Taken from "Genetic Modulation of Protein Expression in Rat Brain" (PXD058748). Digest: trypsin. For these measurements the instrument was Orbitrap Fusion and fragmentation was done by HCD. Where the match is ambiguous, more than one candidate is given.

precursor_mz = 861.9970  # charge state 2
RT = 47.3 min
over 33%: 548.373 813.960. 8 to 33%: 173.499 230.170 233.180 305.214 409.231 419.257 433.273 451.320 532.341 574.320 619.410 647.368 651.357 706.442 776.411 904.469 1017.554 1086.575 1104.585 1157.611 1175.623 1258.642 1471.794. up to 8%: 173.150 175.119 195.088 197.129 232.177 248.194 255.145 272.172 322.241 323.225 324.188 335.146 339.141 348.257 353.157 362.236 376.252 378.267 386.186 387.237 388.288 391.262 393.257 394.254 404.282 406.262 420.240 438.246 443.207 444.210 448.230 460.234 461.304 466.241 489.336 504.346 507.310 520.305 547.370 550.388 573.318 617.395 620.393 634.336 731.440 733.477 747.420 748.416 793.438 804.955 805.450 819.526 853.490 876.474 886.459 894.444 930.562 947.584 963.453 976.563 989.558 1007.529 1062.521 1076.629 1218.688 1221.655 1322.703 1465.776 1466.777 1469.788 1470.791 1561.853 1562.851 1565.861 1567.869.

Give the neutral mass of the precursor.
A neutral mass of 1721.979 Da follows from (m/z − 1.00728) × 2.

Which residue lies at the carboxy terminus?
Residue: lysine (K).

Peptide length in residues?
The peptide has 10 residues.

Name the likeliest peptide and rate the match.
(tmtpro)-NLDEQLSAPK(tmtpro), very strong

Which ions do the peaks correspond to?
451.320 -> y1, 548.373 -> y2, 619.410 -> y3, 706.442 -> y4, 819.526 -> y5, 947.584 -> y6, 1076.629 -> y7, 419.257 -> b1, 532.341 -> b2, 647.368 -> b3, 776.411 -> b4, 904.469 -> b5, 1017.554 -> b6, 1104.585 -> b7, 1175.623 -> b8, 930.562 -> y6-NH3, 886.459 -> b5-H2O, 1086.575 -> b7-H2O, 1157.611 -> b8-H2O, 391.262 -> a1, 504.346 -> a2, 748.416 -> a4, 876.474 -> a5, 989.558 -> a6, 853.490 -> precursor-NH3++, 305.214 -> tag ion

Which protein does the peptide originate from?
CCR4-NOT transcription complex, subunit 1 (Cnot1, G3V7M0), residues 1311 to 1320.

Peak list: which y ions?
y1, y2, y3, y4, y5, y6 and y7.

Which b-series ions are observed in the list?
b1, b2, b3, b4, b5, b6, b7 and b8.